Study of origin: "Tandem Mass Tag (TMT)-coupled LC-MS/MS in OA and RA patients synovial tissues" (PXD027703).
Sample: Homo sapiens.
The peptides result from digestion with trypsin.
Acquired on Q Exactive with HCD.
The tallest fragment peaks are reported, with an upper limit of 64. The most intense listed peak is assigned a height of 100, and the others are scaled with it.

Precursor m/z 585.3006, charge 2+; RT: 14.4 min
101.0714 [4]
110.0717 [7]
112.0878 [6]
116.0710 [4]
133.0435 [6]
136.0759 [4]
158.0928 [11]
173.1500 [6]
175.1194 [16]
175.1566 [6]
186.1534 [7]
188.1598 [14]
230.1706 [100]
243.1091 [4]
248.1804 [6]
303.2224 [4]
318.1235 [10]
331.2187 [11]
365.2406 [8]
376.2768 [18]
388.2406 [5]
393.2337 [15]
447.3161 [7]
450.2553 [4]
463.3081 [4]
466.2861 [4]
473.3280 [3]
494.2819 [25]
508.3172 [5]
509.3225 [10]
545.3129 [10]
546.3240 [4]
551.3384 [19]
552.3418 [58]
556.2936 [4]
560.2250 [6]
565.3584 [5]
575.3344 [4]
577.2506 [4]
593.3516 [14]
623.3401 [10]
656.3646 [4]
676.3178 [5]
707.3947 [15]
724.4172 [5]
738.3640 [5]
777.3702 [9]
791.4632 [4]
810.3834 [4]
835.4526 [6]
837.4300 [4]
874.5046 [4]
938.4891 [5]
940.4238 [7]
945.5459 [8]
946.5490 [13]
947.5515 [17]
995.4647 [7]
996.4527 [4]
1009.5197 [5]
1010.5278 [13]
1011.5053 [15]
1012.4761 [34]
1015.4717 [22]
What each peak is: y1 175.1194 | y4 577.2506 | y5 676.3178 | y6 777.3702 | b1 393.2337 | b2 494.2819 | b3 593.3516 | b4 707.3947 | b5 835.4526 | y1-NH3 158.0928 | y2-NH3 318.1235 | y4-NH3 560.2250 | b3-H2O 575.3344 | a1 365.2406 | a2 466.2861 | a3 565.3584 | immonium Q 101.0714 | immonium R-NH3 112.0878 | immonium C(cam) 133.0435 | immonium Y 136.0759 | cleaved tag 230.1706
Best hit: (tmt)-YTVNQC(cam)R (0.99)
Formula: C46[13C]4H81N14[15N]O15S | Theoretical neutral mass: 1168.5862 Da | Precursor mass error: +0.4 ppm | Explained intensity: 40% | Bond coverage: 6 of 6 | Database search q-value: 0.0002 | Protein match: Ceruloplasmin (CP, P00450) | Precursor neutral mass: 1168.587 Da